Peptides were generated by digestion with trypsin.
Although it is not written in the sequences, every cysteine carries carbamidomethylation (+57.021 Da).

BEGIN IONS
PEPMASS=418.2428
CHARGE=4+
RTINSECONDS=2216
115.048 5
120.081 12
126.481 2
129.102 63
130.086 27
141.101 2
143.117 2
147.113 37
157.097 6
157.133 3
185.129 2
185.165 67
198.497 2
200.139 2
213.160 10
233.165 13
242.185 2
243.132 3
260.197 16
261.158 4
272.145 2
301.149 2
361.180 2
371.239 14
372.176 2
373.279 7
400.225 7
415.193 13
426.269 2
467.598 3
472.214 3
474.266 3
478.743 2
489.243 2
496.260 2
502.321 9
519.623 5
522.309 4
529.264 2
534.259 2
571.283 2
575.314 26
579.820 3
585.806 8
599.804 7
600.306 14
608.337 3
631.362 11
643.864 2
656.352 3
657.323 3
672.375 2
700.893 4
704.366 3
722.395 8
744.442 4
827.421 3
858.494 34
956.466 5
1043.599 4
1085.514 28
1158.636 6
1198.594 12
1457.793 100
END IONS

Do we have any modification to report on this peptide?
None to report.

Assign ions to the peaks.
147.11 y1; 260.20 y2; 373.28 y3; 502.32 y4; 631.36 y5; 744.44 y6; 858.49 y8; 1043.60 y10; 522.31 y10++; 1158.64 y11; 579.82 y11++; 643.86 y12++; 672.38 y13++; 700.89 y14++; 467.60 y14+++; 1457.79 y15; 519.62 y16+++; 213.16 b2; 129.10 y1-H2O; 130.09 y1-NH3; 185.17 a2; 242.19 a3; 115.05 int GG; 157.10 int VG; 243.13 int LE; 301.15 int GKD; 372.18 int LEE

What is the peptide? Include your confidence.
LVGGGKDGKGGLEELLK (confident)

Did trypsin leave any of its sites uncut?
Yes, 2; the enzyme did not cut after K6 and K9.

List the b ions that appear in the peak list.
b2.

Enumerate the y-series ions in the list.
y1, y2, y3, y4, y5, y6, y8, y10, y11, y12, y13, y14, y15 and y16.